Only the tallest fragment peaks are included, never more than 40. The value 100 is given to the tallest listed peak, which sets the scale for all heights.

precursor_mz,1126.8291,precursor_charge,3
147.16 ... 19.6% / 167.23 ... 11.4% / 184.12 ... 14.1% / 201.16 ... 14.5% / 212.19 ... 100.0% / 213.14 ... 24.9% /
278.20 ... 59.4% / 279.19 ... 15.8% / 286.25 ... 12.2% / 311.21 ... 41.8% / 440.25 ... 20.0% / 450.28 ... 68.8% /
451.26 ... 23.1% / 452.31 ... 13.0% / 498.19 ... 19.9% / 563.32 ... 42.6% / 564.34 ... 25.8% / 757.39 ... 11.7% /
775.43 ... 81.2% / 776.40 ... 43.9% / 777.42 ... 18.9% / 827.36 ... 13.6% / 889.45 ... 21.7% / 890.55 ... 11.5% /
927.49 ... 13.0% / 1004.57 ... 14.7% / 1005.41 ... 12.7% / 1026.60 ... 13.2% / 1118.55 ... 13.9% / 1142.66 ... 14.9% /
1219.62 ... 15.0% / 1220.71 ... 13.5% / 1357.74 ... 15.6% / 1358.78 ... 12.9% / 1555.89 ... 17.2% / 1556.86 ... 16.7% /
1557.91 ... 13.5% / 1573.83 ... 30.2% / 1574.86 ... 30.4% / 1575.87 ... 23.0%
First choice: ISFNINHTVDSESEPNVEM(ox)TNDNPDIGDMK [90%]
Mods: oxidation on M19
Formula: C139H216N38O56S2
Calculated monoisotopic mass: 3377.4664 Da
Error: -0.3 ppm
Source protein: Complement component 1 Q subcomponent-binding protein, mitochondrial (413762, A0A7M7R724)
Position in protein: 124-153
Taxon: Apis mellifera
Peak labels: y1 (147.16), y2 (278.20), y4 (450.28), y5 (563.32), y7 (775.43), y8 (889.45), y9 (1004.57), y10 (1118.55), y11 (1219.62), b2 (201.16), b8 (927.49), b9 (1026.60), b12 (1357.74), b14 (1573.83), y7-H2O (757.39), b2-NH3 (184.12), b15-H2O++ or b15-NH3++ (827.36), y4 isotope (451.26), y7 isotope (776.40), y8 isotope (890.55), y11 isotope (1220.71), b12 isotope (1358.78), b14 isotope (1574.86)

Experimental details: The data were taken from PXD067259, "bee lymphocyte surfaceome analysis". Sample: Apis mellifera. Sample conditions: material: hemocytes; extract: cell-surface tryptic shaving peptides. The digest was prepared with trypsin. For these measurements the instrument was Orbitrap Exploris 240 and fragmentation was done by HCD. Fragment tolerance: 0.5 m/z.